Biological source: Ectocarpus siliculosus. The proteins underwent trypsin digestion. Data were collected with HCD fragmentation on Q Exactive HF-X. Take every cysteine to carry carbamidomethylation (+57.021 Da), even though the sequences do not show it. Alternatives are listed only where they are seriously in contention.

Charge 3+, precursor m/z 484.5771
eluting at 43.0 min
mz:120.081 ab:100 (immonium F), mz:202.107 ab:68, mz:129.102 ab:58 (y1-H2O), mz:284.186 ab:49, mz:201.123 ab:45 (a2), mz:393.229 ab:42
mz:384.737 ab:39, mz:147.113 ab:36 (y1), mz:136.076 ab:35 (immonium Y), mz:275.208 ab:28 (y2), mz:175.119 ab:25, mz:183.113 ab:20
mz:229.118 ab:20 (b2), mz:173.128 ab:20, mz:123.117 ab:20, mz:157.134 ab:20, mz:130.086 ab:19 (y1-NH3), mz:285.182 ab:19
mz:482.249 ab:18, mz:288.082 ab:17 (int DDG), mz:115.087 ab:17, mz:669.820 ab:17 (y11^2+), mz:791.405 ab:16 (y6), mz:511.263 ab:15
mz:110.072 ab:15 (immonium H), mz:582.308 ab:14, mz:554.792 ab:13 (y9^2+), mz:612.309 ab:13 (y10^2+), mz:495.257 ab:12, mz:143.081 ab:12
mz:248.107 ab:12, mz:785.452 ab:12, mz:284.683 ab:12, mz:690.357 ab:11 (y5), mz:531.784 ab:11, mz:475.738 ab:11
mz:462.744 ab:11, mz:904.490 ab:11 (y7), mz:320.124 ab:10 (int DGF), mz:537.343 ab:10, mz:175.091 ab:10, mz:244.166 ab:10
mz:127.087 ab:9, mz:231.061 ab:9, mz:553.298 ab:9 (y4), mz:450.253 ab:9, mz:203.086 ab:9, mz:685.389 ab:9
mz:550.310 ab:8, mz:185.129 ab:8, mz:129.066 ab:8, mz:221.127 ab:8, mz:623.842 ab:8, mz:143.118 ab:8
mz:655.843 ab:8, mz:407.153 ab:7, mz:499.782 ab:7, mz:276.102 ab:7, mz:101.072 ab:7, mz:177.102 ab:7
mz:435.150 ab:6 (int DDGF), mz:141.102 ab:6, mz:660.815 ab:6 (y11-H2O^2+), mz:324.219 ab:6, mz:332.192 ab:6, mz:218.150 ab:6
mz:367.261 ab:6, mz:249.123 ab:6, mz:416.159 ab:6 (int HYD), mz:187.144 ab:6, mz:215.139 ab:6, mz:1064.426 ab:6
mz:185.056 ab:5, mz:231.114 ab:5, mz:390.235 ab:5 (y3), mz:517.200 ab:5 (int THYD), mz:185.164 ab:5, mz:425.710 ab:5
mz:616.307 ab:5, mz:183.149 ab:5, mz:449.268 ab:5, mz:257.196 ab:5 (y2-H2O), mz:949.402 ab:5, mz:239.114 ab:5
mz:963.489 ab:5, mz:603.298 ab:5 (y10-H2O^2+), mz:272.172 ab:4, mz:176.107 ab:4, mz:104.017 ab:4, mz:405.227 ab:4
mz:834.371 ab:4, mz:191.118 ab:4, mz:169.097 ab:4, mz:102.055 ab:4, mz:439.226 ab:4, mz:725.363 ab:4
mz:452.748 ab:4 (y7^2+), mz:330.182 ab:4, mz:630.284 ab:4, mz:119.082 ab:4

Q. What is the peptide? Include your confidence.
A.
* LDDGFLTHYDKK - 99%

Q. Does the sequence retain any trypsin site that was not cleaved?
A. Missed sites: 1, after K11.

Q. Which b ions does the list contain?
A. b2.